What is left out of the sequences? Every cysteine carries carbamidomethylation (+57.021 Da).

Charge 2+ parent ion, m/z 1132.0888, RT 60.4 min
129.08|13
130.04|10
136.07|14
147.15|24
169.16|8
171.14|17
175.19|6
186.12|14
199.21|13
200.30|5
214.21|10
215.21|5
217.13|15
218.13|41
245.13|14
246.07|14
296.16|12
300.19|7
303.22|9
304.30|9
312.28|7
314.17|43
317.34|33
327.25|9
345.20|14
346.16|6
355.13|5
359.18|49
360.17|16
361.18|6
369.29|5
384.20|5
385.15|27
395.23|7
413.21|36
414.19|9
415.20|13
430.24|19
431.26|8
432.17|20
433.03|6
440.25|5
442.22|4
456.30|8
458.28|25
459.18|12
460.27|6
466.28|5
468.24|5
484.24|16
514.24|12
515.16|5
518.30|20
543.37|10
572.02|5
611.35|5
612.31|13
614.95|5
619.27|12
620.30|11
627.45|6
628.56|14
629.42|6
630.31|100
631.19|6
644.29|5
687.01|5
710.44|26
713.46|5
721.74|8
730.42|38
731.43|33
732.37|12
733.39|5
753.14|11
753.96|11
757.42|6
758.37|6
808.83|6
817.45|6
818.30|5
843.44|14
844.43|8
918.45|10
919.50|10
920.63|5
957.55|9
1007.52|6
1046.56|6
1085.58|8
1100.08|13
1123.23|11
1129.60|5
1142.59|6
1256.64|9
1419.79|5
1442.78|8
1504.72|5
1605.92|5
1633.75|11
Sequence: VVYRPDINQGNYLTPTDVAK
ID confidence: firm, 99%
Other possibilities: nothing close
Formula: C101H159N27O32; Bonds covered: 15 of 19; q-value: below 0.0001
Marked peaks:
129.08	y1-H2O
136.07	Imm-Y
147.15	y1
171.14	a2
199.21	b2
218.13	y2
300.19	y3-NH3
317.34	y3
345.20	b3-NH3
415.20	y4-NH3
432.17	y4
433.03	y4 13C
518.30	b4
612.31	y6-H2O
630.31	y6
631.19	y6 13C
710.44	b12^2
730.42	b6
731.43	y7
732.37	y7 13C
817.45	b14^2
843.44	b7
844.43	y8
957.55	b8
1007.52	y9
1085.58	b9
1123.23	p-H2O^2
1142.59	b10
1256.64	b11
1419.79	b12
1504.72	a13
1605.92	a14
1633.75	b14

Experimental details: Origin (species): Salmonella phage SPN3US. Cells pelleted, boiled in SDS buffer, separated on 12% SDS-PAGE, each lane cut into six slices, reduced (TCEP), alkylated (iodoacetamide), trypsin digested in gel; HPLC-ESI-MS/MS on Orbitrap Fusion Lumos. Sample conditions: material: cells; medium: M9CA medium with glucose. Protease: trypsin. The measurements were made on Orbitrap Fusion Lumos. Fragment masses are of low resolution, good to about 0.5 m/z.